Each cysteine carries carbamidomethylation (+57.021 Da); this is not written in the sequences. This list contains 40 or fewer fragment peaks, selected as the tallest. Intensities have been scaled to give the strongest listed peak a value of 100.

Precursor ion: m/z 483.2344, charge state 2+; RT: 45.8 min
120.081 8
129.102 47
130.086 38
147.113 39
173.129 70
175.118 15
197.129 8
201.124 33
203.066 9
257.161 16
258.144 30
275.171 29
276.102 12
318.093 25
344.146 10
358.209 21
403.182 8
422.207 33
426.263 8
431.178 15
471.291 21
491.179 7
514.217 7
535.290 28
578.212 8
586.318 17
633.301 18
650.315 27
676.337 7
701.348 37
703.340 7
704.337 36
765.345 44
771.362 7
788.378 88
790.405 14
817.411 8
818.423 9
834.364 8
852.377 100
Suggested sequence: ISDDLM[Oxidation]QK (0.99)
Modified residues: oxidation on M6
Formula: C39H68N10O16S
Theoretical neutral mass: 964.4535 Da
Bonds covered: 7 of 7
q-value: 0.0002
Order taken from the database: none
What each peak is:
129.102: y1-H2O
130.086: y1-NH3
147.113: y1
173.129: a2
201.124: b2
203.066: internal-SD
257.161: y2-H2O
258.144: y2-NH3
275.171: y2
276.102: internal-M[Oxidation]Q
318.093: internal-SDD
344.146: internal-DDL
358.209: y3-CH4SO
403.182: a4
422.207: y3
431.178: b4
471.291: y4-CH4SO
491.179: internal-DDLM[Oxidation]
535.290: y4
586.318: y5-CH4SO
650.315: y5
701.348: y6-CH4SO
765.345: y6
788.378: y7-CH4SO
834.364: y7-H2O
852.377: y7

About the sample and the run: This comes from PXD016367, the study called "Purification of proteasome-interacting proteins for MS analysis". The biological source of the sample is Homo sapiens. Experimental condition: strain: HCT116; material: cells; genotype: PSMD6-EGFP-3xFLAG knock-in (homozygous); treatment: formaldehyde cross-linking 0.2%; extract: anti-FLAG pull-down, FLAG peptide elution. The peptides result from digestion with trypsin. Instrument = Q Exactive; fragmentation = HCD.